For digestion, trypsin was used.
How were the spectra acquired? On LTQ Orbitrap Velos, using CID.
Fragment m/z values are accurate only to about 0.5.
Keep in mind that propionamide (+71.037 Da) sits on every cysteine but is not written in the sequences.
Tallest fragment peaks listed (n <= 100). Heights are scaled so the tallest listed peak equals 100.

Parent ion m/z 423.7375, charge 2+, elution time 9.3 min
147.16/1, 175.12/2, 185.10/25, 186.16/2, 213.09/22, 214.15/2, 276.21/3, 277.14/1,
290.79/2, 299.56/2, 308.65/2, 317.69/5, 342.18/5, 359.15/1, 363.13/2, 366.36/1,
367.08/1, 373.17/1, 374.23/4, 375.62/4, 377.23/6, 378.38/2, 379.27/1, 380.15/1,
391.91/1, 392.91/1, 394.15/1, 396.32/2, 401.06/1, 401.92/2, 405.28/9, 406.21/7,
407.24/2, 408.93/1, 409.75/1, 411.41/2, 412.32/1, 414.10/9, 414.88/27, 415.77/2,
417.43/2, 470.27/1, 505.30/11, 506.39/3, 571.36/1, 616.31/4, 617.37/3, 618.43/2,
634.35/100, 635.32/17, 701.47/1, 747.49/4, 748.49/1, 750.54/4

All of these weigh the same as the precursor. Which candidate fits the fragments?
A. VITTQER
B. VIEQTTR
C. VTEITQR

VIEQTTR, option B. Matches (b and y ions) = 7 for A, 12 for B and 3 for C.

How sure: confident
Matched peaks: 276.21 y2 | 377.23 y3 | 505.30 y4 | 634.35 y5 | 317.69 y5++ | 747.49 y6 | 374.23 y6++ | 213.09 b2 | 342.18 b3 | 616.31 y5-H2O | 308.65 y5-H2O++ | 185.10 a2 | 414.88 precursor-H2O++ | 378.38 y3 13C | 506.39 y4 13C | 635.32 y5 13C | 748.49 y6 13C